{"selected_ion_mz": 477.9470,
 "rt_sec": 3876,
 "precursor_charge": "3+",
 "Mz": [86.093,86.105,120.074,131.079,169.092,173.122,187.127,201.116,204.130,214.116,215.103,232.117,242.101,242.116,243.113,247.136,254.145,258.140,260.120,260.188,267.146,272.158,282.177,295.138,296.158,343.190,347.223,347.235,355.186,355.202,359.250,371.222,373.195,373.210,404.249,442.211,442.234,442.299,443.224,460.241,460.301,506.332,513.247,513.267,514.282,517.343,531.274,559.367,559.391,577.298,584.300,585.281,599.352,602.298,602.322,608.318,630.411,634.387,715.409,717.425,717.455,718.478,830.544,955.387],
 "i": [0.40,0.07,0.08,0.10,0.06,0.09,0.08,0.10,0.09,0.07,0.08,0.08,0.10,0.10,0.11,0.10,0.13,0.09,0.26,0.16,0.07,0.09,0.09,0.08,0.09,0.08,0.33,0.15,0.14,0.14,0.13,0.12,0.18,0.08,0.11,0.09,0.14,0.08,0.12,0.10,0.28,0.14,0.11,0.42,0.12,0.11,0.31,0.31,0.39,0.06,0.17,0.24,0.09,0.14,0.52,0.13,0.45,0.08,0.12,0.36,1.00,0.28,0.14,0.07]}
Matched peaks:
260.19  y(2)
347.22  y(3)
460.30  y(4)
559.39  y(5)
630.41  y(6)
717.46  y(7)
830.54  y(8)
260.12  b(2)
373.21  b(3)
460.24  b(4)
531.27  b(5)
602.32  b(6)
715.41  b(7)
442.30  y(4)-H2O
242.12  b(2)-H2O
355.20  b(3)-H2O
442.23  b(4)-H2O
513.27  b(5)-H2O
584.30  b(6)-H2O
131.08  a(1)
272.16  internal LSA
Best candidate: (+57.02)-TTLSAAISAVLSLK 70%; other 30%
Observed mass: 1430.819 Da

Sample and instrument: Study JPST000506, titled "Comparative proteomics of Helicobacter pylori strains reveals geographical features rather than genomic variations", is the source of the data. Experimental condition: organism: Helicobacter pylori. Digestion of the proteins employed trypsin.